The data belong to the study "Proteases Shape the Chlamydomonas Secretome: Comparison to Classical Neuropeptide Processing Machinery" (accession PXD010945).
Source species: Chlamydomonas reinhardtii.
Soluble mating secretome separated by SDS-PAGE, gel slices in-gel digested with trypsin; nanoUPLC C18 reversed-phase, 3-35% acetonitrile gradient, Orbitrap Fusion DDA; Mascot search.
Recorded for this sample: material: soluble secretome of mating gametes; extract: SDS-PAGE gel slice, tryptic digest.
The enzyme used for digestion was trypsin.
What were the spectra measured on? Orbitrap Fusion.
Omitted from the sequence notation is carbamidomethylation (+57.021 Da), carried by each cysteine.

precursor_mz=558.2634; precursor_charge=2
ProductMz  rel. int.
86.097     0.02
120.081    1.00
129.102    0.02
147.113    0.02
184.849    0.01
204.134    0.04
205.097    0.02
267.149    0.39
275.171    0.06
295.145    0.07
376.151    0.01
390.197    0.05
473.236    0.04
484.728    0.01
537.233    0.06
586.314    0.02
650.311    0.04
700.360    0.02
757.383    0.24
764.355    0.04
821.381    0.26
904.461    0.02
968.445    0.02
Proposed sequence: FFGNLM(ox)DAGK - confident
Monoisotopic mass: 1114.5117 Da
Mass error: +0.5 ppm
Matched intensity: 99%
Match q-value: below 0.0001
Protein: phosphoglucomutase (alpha-D-glucose-1,6-bisphosphate-dependent) (CHLRE_06g278210v5, A8J8Z1)
Location: 395-404
Measured neutral mass: 1114.512 Da
Fragment matches: Imm-L/I (86.097); Imm-F (120.081); y1-H2O (129.102); y1 (147.113); y2 (204.134); int(FG) (205.097); a2 (267.149); y3 (275.171); b2 (295.145); int(LM(ox)D) (376.151); y4 (390.197); y5-CH4SO (473.236); y9^2 (484.728); y5 (537.233); y6-CH4SO (586.314); y6 (650.311); y7-CH4SO (700.360); y8-CH4SO (757.383); y7 (764.355); y8 (821.381); y9 (968.445)